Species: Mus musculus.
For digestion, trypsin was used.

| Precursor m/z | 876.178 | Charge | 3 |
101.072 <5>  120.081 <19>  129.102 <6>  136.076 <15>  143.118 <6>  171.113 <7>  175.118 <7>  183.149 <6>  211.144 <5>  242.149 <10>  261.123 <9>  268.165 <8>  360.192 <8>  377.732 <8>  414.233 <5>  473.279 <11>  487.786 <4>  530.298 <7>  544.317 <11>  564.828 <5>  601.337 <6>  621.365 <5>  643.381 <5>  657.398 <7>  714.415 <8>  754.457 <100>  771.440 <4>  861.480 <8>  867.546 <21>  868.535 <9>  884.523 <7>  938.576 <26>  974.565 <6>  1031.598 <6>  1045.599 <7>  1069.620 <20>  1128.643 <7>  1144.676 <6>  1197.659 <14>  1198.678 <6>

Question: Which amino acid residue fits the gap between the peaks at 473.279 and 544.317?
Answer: The match is alanine (A): gap 71.038, residue mass 71.037.

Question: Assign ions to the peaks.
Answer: 175.118 (y1 +R), 473.279 (y5), 544.317 (y6 +A), 657.398 (y7 +L), 754.457 (y8 +P), 377.732 (y8++), 867.546 (y9 +L), 938.576 (y10 +A), 1069.620 (y11 +M), 171.113 (b2 +VA), 268.165 (b3 +P), 530.298 (b5 +YV), 643.381 (b6 +L), 771.440 (b7 +Q), 884.523 (b8 +L), 1031.598 (b9 +F), 1144.676 (b10 +L), 1198.678 (b11-NH3), 143.118 (a2), 183.149 (internal LP-CO), 211.144 (internal LP), 242.149 (internal LQ), 261.123 (internal PY), 360.192 (internal PYV), 414.233 (internal ATLQ), 601.337 (internal PYVLQ), 714.415 (internal PYVLQL), 101.072 (Q immonium), 120.081 (F immonium), 136.076 (Y immonium)

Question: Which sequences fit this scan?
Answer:
  VAPYVLQLFLATLQMALPLAGLAGR | 0.99

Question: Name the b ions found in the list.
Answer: b2, b3, b5, b6, b7, b8, b9 and b10.

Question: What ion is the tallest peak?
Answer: Assignment for m/z 754.457: y8, i.e. the last 8 residues (PLAGLAGR), charge 1+.

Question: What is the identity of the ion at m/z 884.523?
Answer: The peak at m/z 884.523 is b8: the first 8 residues (VAPYVLQL), charge 1+.